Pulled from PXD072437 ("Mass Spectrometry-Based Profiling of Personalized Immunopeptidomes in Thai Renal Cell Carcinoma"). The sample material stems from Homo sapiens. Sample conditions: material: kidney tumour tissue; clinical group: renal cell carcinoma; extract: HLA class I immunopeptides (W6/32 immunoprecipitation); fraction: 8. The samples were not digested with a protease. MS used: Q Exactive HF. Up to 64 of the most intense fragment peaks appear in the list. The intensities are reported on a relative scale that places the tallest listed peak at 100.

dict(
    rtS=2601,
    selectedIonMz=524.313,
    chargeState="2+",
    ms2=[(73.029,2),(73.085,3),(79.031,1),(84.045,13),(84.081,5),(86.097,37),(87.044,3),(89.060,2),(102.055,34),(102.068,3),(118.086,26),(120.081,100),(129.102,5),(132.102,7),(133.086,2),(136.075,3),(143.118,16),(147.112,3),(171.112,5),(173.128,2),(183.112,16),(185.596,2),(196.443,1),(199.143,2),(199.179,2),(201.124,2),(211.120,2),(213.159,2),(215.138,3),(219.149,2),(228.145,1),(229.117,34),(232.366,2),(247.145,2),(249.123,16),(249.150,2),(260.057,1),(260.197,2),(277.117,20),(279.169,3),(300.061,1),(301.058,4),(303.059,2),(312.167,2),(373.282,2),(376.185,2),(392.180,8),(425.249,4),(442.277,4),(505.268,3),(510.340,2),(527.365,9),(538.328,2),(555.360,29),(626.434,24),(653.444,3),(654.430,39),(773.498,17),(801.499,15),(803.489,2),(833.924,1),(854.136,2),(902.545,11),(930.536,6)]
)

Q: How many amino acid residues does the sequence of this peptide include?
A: 9 residues.

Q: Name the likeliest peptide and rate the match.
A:
* ARTLLVFEV 0.99

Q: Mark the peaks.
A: 120.08 is immonium F; 654.43 is b6; 86.10 is immonium L/I; 102.06 is immonium E; 229.12 is y2-H2O; 555.36 is b5; 118.09 is y1; 626.43 is a6; 277.12 is internal FE; 773.50 is a7; 249.12 is internal FE-CO; 801.50 is b7; 84.05 is immonium E-H2O; 902.55 is a8; 527.37 is a5; 930.54 is b8; 425.25 is b4-NH3; 442.28 is b4; 215.14 is internal TL; 213.16 is internal LV; 538.33 is b5-NH3; 247.15 is internal VF; 376.19 is y3-H2O; 219.15 is internal VF-CO; 312.17 is b3-NH3; 211.12 is b2-NH3; 228.15 is b2

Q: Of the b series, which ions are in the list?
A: b2, b4, b5, b6, b7 and b8.

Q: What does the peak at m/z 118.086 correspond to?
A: Peak m/z 118.086 -> y1: the last residue (V), charge 1+.

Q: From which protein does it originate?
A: Plasma protease C1 inhibitor (SERPING1, P05155), residues 465 to 473.

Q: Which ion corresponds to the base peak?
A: m/z 120.081: immonium F, the immonium ion of phenylalanine.